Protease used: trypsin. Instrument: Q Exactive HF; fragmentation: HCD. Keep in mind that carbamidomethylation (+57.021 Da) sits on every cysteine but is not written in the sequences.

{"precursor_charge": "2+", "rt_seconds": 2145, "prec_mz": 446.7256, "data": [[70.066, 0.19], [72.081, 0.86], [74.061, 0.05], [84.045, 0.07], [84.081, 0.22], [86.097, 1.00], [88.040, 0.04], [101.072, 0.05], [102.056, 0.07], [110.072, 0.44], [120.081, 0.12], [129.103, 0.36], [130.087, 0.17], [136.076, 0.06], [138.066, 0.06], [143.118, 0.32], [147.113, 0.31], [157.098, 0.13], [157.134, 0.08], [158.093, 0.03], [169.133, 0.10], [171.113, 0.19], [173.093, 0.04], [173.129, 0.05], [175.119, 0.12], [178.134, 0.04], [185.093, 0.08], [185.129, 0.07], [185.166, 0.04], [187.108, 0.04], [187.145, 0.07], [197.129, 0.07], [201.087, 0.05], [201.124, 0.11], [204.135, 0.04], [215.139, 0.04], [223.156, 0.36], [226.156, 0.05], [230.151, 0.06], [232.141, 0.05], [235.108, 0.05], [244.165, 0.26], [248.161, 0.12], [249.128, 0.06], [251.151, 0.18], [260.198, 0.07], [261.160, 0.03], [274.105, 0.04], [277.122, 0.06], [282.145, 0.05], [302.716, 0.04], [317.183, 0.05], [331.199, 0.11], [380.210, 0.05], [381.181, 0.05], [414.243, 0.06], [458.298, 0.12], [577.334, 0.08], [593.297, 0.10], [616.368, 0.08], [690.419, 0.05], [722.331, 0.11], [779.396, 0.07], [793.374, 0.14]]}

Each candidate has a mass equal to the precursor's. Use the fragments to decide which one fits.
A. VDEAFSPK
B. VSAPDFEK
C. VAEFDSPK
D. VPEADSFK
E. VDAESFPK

VAEFDSPK (C).

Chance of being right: 0.99
What each peak is: imm P 70.066, imm V 72.081, imm E-H2O 84.045, imm K-NH3 84.081, imm D 88.040, imm E 102.056, imm F 120.081, y1-H2O 129.103, y1-NH3 130.087, a2 143.118, y1 147.113, b2 171.113, y2-H2O 226.156, y2 244.165, b3-H2O 282.145, y3 331.199, y5 593.297, y6 722.331, y7 793.374